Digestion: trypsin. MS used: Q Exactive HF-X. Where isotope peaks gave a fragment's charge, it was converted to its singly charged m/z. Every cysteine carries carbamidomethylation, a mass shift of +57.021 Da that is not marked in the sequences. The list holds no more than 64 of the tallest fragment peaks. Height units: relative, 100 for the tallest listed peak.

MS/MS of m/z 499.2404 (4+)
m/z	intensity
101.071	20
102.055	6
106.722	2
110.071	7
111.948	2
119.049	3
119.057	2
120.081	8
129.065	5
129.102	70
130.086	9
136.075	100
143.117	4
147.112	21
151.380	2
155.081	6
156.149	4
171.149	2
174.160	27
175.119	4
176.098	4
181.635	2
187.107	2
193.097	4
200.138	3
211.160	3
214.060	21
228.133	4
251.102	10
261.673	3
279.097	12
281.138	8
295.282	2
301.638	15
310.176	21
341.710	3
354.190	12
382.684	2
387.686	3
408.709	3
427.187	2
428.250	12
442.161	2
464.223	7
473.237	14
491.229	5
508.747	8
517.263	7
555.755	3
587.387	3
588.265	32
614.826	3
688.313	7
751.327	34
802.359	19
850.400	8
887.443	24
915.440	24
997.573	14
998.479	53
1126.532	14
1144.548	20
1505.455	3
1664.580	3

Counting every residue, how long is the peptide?
Residues: 17.

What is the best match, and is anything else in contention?
AGVDAHHNLTQVYDYYK [99%]

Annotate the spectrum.
147.112 y1; 310.176 y2; 473.237 y3; 588.265 y4; 751.327 y5; 850.400 y6; 129.065 b2; 228.133 b3; 688.313 b7; 802.359 b8; 915.440 b9; 508.747 b10^2; 1144.548 b11; 129.102 y1-18; 130.086 y1-17; 998.479 b10-18; 1126.532 b11-18; 101.071 a2; 200.138 a3; 887.443 a9; 251.102 internal-YD-28; 279.097 internal-YD; 442.161 internal-YDY; 110.071 imm(H); 136.075 imm(Y)

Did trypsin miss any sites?
Count: 0.

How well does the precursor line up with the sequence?
Error in ppm: -0.2 (calculated m/z 499.2405).

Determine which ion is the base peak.
Assignment for m/z 136.075: imm(Y), i.e. the immonium ion of tyrosine.